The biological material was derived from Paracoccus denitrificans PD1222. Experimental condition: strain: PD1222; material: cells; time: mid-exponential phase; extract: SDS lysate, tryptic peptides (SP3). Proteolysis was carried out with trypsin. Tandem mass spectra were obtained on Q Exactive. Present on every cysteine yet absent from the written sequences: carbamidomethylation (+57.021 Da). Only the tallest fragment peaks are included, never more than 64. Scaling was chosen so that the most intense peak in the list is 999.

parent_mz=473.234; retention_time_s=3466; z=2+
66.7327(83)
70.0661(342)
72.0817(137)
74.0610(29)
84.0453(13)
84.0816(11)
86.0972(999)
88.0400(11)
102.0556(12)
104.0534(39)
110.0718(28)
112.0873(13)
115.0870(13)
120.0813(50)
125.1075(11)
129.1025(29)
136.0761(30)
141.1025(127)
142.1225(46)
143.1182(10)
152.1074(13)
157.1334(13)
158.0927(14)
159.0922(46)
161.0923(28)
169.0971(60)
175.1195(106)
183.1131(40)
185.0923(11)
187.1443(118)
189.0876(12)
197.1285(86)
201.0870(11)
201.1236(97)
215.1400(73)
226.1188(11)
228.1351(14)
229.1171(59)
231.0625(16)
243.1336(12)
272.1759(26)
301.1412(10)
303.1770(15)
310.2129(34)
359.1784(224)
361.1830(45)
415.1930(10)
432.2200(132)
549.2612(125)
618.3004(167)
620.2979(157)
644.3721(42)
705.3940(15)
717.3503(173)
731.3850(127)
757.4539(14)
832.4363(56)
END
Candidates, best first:
1. IDPAGWMR (0.95)
PTMs: none
Share of listed intensity explained: 61%
Bonds covered: 4 of 7
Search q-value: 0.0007
From protein: DUF3422 domain-containing protein (Pden_4042, A1B9B4)
Species: Paracoccus denitrificans
Fragment annotation:
86.0972: imm. L/I
70.0661: imm. P
359.1784: y6++
717.3503: y6+
620.2979: y5+
141.1025: internal PA-CO
549.2612: y4+
175.1195: y1+
201.1236: a2+
169.0971: internal PA
229.1171: b2+
159.0922: imm. W
104.0534: imm. M
158.0927: y1-NH3+
112.0873: imm. R-NH3
226.1188: internal PAG
88.0400: imm. D
Probably mixed in: LTLWAGER/2 at m/z 473.26, with b2+ 215.1400, y3+ 361.1830, y4+ 432.2200, y5+ 618.3004, y6+ 731.3850, y7+ 832.4363